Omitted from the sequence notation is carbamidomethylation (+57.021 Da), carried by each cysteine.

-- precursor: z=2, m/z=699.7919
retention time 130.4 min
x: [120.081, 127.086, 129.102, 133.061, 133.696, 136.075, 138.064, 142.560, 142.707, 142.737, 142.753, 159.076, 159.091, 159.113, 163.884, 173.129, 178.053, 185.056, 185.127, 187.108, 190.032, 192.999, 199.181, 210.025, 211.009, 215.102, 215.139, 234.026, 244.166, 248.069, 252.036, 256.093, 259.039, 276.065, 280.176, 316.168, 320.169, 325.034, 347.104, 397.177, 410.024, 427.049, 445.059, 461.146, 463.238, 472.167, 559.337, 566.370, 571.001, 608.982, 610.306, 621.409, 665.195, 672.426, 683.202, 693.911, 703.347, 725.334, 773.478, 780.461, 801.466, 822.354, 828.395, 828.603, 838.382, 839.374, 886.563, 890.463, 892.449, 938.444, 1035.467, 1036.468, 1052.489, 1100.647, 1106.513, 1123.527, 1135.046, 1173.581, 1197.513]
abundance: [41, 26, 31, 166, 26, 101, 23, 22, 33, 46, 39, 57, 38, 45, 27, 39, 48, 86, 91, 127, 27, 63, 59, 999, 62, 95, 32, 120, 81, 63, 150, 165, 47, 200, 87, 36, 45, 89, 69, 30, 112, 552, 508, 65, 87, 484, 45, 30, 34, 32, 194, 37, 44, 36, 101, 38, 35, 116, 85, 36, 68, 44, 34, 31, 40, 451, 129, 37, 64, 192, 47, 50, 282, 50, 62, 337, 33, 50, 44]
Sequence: DCANVNDFFMR[+10.0083] - 99%
Mods: a heavy SILAC label on R11; Monoisotopic mass: 1397.5732 Da; Error: -2.8 ppm; Bonds covered: 9 of 10; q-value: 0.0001; Protein match: Serine/threonine-protein kinase RIO1 (RIOK1, Q9BRS2); Location: 360-370; Order not fixed by the main ion series: D1-C2
What each peak is: 120.081 = immonium F, 185.127 = y1+, 248.069 = a2+, 276.065 = b2+, 316.168 = y2+, 347.104 = b3+, 461.146 = b4+, 463.238 = y3+, 610.306 = y4+, 725.334 = y5+, 822.354 = y6-NH3+, 839.374 = y6+, 938.444 = y7+, 1035.467 = y8-NH3+, 1036.468 = y8-NH3+ M+1, 1052.489 = y8+, 1123.527 = y9+

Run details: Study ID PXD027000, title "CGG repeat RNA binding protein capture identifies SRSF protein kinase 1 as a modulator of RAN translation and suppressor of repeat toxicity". The sample was obtained from Homo sapiens. Digested with trypsin. Tandem mass spectra were obtained on Orbitrap Fusion by means of HCD fragmentation.